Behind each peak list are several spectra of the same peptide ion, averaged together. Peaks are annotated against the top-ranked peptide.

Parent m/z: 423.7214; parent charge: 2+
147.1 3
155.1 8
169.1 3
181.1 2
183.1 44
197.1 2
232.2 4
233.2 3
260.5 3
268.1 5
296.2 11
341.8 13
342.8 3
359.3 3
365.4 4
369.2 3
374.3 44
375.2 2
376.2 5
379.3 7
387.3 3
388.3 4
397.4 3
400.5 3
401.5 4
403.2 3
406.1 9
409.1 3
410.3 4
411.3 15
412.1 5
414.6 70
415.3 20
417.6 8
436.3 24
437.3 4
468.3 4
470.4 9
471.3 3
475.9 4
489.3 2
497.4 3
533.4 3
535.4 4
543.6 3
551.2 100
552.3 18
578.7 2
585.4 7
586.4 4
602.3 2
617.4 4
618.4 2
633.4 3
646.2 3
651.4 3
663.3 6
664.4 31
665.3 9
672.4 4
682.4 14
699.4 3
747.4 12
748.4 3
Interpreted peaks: 147.1: y1, 155.1: a2, 183.1: b2, 268.1: a3, 296.2: b3, 414.6: prec-H2O^2, 551.2: y5, 552.3: y5 13C, 664.4: y6, 665.3: y6 13C, 682.4: b7-H2O
Best candidate: Q(-17.03)AIGEAFK [85%]
Formula: C39H59N9O12
Matched intensity: 51%
Backbone bonds with an ion: 3 of 7
Order taken from the database: Q1-A2, G4-F7

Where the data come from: The sample is from Schizosaccharomyces pombe. Precursors were fragmented using CID. The fragment scans are low resolution (about ±0.5 m/z).